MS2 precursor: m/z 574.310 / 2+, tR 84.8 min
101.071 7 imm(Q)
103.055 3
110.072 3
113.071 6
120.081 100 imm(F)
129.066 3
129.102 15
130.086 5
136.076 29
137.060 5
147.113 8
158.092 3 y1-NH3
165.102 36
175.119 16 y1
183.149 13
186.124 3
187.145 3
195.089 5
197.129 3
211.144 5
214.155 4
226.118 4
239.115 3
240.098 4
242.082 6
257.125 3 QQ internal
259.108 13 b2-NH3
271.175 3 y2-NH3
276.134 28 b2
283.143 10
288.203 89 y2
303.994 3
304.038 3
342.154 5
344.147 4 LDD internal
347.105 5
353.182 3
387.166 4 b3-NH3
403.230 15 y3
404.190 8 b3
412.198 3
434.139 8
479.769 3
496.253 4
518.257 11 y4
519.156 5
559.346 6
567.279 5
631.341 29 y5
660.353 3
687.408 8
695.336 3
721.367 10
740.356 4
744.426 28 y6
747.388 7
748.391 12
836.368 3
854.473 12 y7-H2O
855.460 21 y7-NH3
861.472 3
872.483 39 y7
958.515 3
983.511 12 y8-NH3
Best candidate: FQQILDDIR
Est. probability: 0.99
Molecular formula: C51H82N14O16
Theoretical neutral mass: 1146.6033 Da
Measured neutral mass: 1146.605 Da

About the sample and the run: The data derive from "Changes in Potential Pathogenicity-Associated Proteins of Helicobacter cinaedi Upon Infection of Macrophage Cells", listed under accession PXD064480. Species: Helicobacter cinaedi CCUG 18818 = ATCC BAA-847. Sample conditions: strain: ATCC BAA-847. The peptides come from proteins digested with trypsin. Source instrument: Q Exactive HF.